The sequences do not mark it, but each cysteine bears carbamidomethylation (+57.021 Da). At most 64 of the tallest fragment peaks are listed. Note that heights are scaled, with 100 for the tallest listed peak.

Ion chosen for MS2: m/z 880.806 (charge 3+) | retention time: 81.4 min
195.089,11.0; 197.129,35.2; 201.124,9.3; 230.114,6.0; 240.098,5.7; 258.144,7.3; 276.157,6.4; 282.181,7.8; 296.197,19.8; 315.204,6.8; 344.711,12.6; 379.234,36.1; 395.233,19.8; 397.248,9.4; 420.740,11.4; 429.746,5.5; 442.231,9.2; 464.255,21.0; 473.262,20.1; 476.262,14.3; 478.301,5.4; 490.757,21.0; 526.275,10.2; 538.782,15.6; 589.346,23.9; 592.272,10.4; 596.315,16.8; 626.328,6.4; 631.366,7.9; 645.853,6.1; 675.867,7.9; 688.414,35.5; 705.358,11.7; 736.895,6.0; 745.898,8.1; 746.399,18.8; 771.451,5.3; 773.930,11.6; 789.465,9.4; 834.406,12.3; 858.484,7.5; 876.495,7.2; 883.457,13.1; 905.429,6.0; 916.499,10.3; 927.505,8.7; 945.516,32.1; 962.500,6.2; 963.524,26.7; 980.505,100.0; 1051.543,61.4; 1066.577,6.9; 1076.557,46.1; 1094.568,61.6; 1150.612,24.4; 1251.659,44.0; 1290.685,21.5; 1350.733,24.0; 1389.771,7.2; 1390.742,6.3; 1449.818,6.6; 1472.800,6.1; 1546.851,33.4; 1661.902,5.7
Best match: HGPLALVTSSMPVVTVAPHDELLEK
Est. probability: 99%
PTMs: none | Molecular formula: C118H194N30O36S | Monoisotopic mass: 2639.3993 Da | Share of listed intensity explained: 86% | Cleavages seen: 18 of 24 | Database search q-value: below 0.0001 | Source protein: Glutamine--fructose-6-phosphate aminotransferase [isomerizing] (glmS, Q1DF02) | Order taken from the database: H1-G2, P3-A5, E21-L23, E24-K25
What each peak is: 980.505 -> y8, 1094.568 -> b11, 1051.543 -> y9, 1076.557 -> b11-H2O, 1251.659 -> y11, 688.414 -> b7, 197.129 -> PV internal, 1546.851 -> y14, 945.516 -> b10-H2O, 963.524 -> b10, 1150.612 -> y10, 1350.733 -> y12, 589.346 -> b6, 1290.685 -> b13, 490.757 -> y8(2+), 473.262 -> b10-H2O(2+), 296.197 -> PVV internal, 395.233 -> b8(2+), 746.399 -> y6, 596.315 -> b12(2+), 538.782 -> b11-H2O(2+), 476.262 -> b5, 883.457 -> y7, 344.711 -> b7(2+), 705.358 -> PHDELL internal, 773.930 -> y14(2+), 195.089 -> b2, 592.272 -> PHDEL internal, 526.275 -> y9(2+), 789.465 -> b8, 397.248 -> PVVT internal, 201.124 -> VT internal, 442.231 -> y7(2+), 745.898 -> b15(2+), 675.867 -> y12(2+), 631.366 -> y5, 282.181 -> PLA internal, 858.484 -> b9-H2O, 258.144 -> y2-H2O, 876.495 -> b9, 1389.771 -> b14, 1066.577 -> a11, 276.157 -> y2, 626.328 -> y11(2+), 962.500 -> y8-H2O, 645.853 -> b13(2+), 1472.800 -> b15-H2O, 736.895 -> b15-H2O(2+), 429.746 -> b9-H2O(2+), 771.451 -> b8-H2O

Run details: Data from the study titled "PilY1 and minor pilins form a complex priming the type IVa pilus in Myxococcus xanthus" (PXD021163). The sample originates from Myxococcus xanthus DK 1622. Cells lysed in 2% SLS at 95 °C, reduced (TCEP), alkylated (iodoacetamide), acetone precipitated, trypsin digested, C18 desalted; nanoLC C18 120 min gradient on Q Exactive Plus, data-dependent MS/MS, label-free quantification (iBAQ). Sample details: strain: DK1622 derivative. The protease used was trypsin.